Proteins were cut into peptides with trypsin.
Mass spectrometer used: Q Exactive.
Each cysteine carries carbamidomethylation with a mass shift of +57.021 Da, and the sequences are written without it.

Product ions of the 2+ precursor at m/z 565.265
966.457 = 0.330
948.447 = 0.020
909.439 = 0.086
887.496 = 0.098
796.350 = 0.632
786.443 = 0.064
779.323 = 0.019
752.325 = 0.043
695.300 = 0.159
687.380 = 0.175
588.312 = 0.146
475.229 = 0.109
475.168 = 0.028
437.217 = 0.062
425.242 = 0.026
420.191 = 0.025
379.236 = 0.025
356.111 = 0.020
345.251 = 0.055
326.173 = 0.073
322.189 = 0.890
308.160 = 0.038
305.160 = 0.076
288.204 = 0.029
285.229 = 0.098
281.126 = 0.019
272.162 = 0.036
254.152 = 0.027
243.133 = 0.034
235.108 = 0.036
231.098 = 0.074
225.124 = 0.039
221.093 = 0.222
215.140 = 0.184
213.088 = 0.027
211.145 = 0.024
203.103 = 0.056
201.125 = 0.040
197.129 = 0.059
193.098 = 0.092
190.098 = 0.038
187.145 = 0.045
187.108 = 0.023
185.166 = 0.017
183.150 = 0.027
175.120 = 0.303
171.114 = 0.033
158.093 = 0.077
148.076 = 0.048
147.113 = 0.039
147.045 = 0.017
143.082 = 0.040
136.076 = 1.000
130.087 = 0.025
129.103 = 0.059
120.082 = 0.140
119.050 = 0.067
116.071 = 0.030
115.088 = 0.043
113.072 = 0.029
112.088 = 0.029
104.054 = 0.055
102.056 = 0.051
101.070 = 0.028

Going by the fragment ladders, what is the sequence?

A precursor at m/z 565.265 with charge 2+ means a neutral mass of 1128.515 Da.

From a start of water plus a proton (19.018), the y ions read from the C-terminal end:
y1 175.120: +156.102 = R
y2 322.189: +147.069 = F
y3 437.217: +115.028 = D
y5 695.300: +258.083 = maybe E + E
y6 796.350: +101.050 = T
y7 909.439: +113.089 = L/I
y8 966.457: +57.018 = G
End of the y ladder to MH+: 163.07 = Y

What the steps support is YGLT<258.083>DFR; they leave the rest open. Leu and Ile weigh the same, so both are written L.

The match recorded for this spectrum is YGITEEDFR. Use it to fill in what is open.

258.083 Da is EE, whose residues add up to 258.085.
Its calculated mass is 1128.509 Da, and the precursor gives 1128.515.

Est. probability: 99%
Marked peaks: 136.08 immonium Y; 322.19 y2; 796.35 y6; 966.46 y8; 175.12 y1; 221.09 b2; 215.14 IT internal; 695.30 y5; 120.08 immonium F; 193.10 a2; 909.44 y7; 158.09 y1-17; 305.16 y2-17; 231.10 TE internal; 437.22 y3; 197.13 IT-18 internal; 203.10 TE-28 internal; 102.06 immonium E; 187.15 IT-28 internal; 272.16 GIT internal; 171.11 GI internal; 112.09 immonium R-17; 475.17 TEED internal; 254.15 GIT-18 internal; 213.09 TE-18 internal; 420.19 y3-17; 948.45 y8-18; 779.32 y6-17